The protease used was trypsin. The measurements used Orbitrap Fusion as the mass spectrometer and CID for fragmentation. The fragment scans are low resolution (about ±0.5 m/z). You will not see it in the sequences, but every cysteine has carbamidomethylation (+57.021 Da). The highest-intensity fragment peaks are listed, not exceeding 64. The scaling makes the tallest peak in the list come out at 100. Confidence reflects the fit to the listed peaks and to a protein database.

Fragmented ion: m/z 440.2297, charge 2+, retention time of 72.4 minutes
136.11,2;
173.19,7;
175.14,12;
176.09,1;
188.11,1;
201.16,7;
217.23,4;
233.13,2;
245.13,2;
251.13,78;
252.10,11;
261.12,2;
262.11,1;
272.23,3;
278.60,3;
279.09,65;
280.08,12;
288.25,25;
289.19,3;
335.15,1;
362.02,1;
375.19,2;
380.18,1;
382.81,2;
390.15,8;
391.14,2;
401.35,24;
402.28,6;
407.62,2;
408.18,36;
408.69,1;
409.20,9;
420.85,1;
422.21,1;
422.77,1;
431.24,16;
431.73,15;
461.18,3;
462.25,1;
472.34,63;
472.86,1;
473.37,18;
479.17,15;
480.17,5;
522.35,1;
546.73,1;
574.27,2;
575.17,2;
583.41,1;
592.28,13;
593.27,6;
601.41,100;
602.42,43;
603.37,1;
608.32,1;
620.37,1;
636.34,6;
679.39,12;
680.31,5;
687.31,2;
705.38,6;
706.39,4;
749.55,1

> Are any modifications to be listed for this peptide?
None.

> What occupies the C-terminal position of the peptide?
R (arginine).

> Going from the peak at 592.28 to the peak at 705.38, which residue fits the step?
The distance between the peaks is 113.10, which fits the residue mass of leucine or isoleucine (L/I), 113.08.

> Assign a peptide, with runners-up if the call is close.
DYEALLR
Confidence: firm

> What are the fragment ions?
  175.14 y_1+
  288.25 y_2+
  401.35 y_3+
  472.34 y_4+
  601.41 y_5+
  382.81 y_6++
  279.09 b_2+
  408.18 b_3+
  479.17 b_4+
  592.28 b_5+
  705.38 b_6+
  261.12 b_2-H2O+
  390.15 b_3-H2O+
  461.18 b_4-H2O+
  574.27 b_5-H2O+
  251.13 a_2+
  431.24 parent-H2O++
  391.14 b_3-H2O+ isotope
  402.28 y_3+ isotope
  462.25 b_4-H2O+ isotope
  480.17 b_4+ isotope
  593.27 b_5+ isotope
  602.42 y_5+ isotope
  706.39 b_6+ isotope

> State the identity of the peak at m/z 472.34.
The annotation at m/z 472.34 is y_4+, which stands for the last 4 residues (ALLR), charge 1+.

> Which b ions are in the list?
b2, b3, b4, b5 and b6.

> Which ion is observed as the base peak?
The peak at m/z 601.41 comes from y_5+, that is, the last 5 residues (EALLR), charge 1+.